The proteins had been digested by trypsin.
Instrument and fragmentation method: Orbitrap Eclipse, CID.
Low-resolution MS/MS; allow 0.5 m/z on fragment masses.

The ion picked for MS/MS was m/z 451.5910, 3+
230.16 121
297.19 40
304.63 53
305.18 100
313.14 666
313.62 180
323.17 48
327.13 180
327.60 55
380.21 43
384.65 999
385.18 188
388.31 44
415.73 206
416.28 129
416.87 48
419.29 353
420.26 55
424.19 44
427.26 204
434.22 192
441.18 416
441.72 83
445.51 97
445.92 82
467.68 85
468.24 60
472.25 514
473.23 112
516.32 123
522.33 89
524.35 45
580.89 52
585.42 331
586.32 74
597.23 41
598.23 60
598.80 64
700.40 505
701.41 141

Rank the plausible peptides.
(+304.21)-NPHDLPSLR (confident, 99%)

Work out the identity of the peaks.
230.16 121 none
297.19 40 none
304.63 53 none
305.18 100 none
313.14 666 none
313.62 180 none
323.17 48 none
327.13 180 b3++
327.60 55 none
380.21 43 none
384.65 999 b4++
385.18 188 none
388.31 44 none
415.73 206 none
416.28 129 none
416.87 48 none
419.29 353 b1 or y7++
420.26 55 none
424.19 44 none
427.26 204 none
434.22 192 none
441.18 416 b5++
441.72 83 none
445.51 97 none
445.92 82 precursor-H2O+++
467.68 85 y8++
468.24 60 none
472.25 514 y4
473.23 112 y4 iso1
516.32 123 b2
522.33 89 none
524.35 45 b7-H2O++
580.89 52 b8-H2O++
585.42 331 y5
586.32 74 y5 iso1
597.23 41 none
598.23 60 none
598.80 64 none
700.40 505 y6
701.41 141 y6 iso1

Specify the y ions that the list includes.
y4, y5, y6 and y8.

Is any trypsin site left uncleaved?
Count: 0.